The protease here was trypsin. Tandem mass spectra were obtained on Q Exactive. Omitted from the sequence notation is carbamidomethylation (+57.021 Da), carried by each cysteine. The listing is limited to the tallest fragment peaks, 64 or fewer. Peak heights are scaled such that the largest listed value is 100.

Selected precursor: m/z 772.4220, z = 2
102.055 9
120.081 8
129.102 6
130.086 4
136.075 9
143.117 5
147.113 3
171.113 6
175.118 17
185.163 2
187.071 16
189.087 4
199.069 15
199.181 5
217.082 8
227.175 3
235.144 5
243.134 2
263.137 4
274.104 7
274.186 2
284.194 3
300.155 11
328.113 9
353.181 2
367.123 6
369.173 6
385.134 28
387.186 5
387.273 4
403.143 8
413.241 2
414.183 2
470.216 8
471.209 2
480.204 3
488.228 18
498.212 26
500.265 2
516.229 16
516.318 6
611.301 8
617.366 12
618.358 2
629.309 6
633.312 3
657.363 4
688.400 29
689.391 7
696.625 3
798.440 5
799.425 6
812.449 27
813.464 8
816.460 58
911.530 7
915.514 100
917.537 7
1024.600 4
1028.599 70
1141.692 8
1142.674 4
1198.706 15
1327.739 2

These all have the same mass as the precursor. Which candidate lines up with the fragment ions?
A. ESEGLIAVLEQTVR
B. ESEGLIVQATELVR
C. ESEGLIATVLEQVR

B.

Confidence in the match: 99%
Peak assignments: 102.055 = a1, 143.117 = internal GL-CO, 171.113 = internal GL, 175.118 = y1, 187.071 = internal EG, 189.087 = a2, 199.069 = b2-H2O, 199.181 = internal LI-CO, 217.082 = b2, 227.175 = internal LI, 243.134 = internal EL, 274.104 = internal SEG, 274.186 = y2, 284.194 = internal GLI, 300.155 = internal EGL, 328.113 = b3-H2O, 385.134 = b4-H2O, 387.186 = internal SEGL, 387.273 = y3, 403.143 = b4, 413.241 = internal EGLI, 498.212 = b5-H2O, 516.229 = b5, 516.318 = y4, 611.301 = b6-H2O, 617.366 = y5, 629.309 = b6, 688.400 = y6, 798.440 = y7-H2O, 799.425 = y7-NH3, 816.460 = y7, 915.514 = y8, 1028.599 = y9, 1141.692 = y10, 1198.706 = y11, 1327.739 = y12